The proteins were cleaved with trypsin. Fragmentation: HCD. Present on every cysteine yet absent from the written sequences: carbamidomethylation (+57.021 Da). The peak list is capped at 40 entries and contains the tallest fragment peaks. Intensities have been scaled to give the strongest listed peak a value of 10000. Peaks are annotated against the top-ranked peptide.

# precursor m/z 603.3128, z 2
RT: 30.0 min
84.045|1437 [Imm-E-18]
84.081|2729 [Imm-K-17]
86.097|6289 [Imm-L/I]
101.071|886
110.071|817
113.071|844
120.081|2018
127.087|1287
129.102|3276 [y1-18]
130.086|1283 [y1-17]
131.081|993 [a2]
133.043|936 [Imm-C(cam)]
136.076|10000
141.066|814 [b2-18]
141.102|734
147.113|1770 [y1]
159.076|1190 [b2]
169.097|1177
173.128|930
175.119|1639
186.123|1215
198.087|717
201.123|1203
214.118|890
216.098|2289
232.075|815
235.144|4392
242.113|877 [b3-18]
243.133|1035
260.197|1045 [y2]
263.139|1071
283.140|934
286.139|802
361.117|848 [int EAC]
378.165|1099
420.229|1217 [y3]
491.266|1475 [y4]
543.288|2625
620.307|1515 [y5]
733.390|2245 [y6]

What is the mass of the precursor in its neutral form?
1204.611 Da = 2 × (m/z − 1.00728).

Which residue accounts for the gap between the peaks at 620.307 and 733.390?
A gap of 113.083 fits leucine or isoleucine (L/I), residue mass 113.084.

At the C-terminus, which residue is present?
Lysine (K)

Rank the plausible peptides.
* GTTNVLEACLK (99%)

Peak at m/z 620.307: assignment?
m/z 620.307 is labelled y5, which refers to the last 5 residues (EACLK), charge 1+.

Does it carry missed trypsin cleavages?
No missed cleavages.